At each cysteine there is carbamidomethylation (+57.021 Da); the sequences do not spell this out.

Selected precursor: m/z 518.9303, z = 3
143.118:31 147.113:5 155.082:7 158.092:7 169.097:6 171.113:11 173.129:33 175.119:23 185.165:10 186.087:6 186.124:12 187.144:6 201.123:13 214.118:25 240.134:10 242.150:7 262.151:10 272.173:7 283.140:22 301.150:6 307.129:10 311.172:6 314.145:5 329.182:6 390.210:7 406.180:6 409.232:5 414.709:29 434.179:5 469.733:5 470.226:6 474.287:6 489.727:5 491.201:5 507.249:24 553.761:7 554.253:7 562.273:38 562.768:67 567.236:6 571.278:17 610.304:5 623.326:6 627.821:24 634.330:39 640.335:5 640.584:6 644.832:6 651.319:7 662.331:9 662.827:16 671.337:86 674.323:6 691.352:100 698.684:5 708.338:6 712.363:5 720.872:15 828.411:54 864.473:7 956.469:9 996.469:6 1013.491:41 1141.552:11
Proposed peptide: [+43.0058]-AVSLQGQHGPFQSR (80%)
Measured neutral mass: 1553.769 Da
Assigned peaks:
143.118 31 unassigned
147.113 5 unassigned
155.082 7 internal GP
158.092 7 y1-NH3
169.097 6 unassigned
171.113 11 unassigned
173.129 33 internal SL-CO
175.119 23 y1
185.165 10 unassigned
186.087 6 internal QG
186.124 12 a2
187.144 6 unassigned
201.123 13 internal SL
214.118 25 b2
240.134 10 unassigned
242.150 7 internal LQ
262.151 10 y2
272.173 7 unassigned
283.140 22 b3-H2O
301.150 6 b3
307.129 10 unassigned
311.172 6 internal SLQ-H2O
314.145 5 internal QGQ
329.182 6 internal SLQ
390.210 7 y3
406.180 6 unassigned
409.232 5 unassigned
414.709 29 y7++
434.179 5 unassigned
469.733 5 y8-H2O++
470.226 6 y8-NH3++
474.287 6 unassigned
489.727 5 unassigned
491.201 5 unassigned
507.249 24 y9++
553.761 7 unassigned
554.253 7 unassigned
562.273 38 y10-H2O++
562.768 67 y10-NH3++
567.236 6 unassigned
571.278 17 y10++
610.304 5 unassigned
623.326 6 unassigned
627.821 24 y11++
634.330 39 y5
640.335 5 unassigned
640.584 6 unassigned
644.832 6 unassigned
651.319 7 unassigned
662.331 9 y12-H2O++
662.827 16 y12-NH3++
671.337 86 y12++
674.323 6 y6-NH3
691.352 100 y6
698.684 5 unassigned
708.338 6 unassigned
712.363 5 y13-NH3++
720.872 15 y13++
828.411 54 y7
864.473 7 unassigned
956.469 9 y8
996.469 6 y9-NH3
1013.491 41 y9
1141.552 11 y10

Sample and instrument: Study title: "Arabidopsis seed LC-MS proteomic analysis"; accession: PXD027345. Sample: Arabidopsis thaliana. Sample conditions: strain: Columbia-0; material: germinating seeds; genotype: wild type; extract: total protein, chloroform/methanol precipitation, tryptic digest. Proteolytic enzyme: trypsin. Spectra from Q Exactive HF, fragmentation method HCD.